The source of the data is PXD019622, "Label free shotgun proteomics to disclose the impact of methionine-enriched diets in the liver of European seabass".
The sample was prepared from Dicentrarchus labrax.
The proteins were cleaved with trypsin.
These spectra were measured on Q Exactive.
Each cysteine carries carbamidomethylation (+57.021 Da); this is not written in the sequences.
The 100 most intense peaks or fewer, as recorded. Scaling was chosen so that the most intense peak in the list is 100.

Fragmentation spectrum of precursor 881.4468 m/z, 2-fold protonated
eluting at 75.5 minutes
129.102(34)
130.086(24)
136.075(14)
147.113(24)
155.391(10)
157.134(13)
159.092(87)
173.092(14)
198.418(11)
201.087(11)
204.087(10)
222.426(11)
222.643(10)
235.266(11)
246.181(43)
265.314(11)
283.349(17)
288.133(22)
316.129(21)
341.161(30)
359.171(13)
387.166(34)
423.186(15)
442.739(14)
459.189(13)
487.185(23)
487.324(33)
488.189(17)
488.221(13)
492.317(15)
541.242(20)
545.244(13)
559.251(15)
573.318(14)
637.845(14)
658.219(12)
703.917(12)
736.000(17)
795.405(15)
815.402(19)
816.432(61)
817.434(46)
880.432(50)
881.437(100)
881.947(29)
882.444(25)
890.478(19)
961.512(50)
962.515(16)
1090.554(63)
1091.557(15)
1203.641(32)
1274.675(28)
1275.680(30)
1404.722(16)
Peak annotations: 147.113 y1 +K | 246.181 y2 +V | 487.324 y5 +AGL | 890.478 y8 +CKD | 961.512 y9 +A | 1090.554 y10 +E | 1203.641 y11 +L | 1274.675 y12 +A | 637.845 y12^2 | 795.405 y14^2 +WE | 173.092 b2 +AT | 359.171 b3 +W | 559.251 b5 +EA | 129.102 y1-18 | 130.086 y1-17 | 341.161 b3-18 | 541.242 b5-18 | 201.087 int(EA) | 288.133 int(TW) | 316.129 int(WE) | 387.166 int(WEA) | 159.092 immonium W | 962.515 y9+i | 1091.557 y10+i | 1275.680 y12+i
Assignment: ATWEALEACKDAGLVK (high, 99%)
Mods: only the fixed ones
Mass error: +1.3 ppm
Matched intensity: 52%
Backbone bonds with an ion: 10 of 15
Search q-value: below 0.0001
Measured neutral mass: 1760.879 Da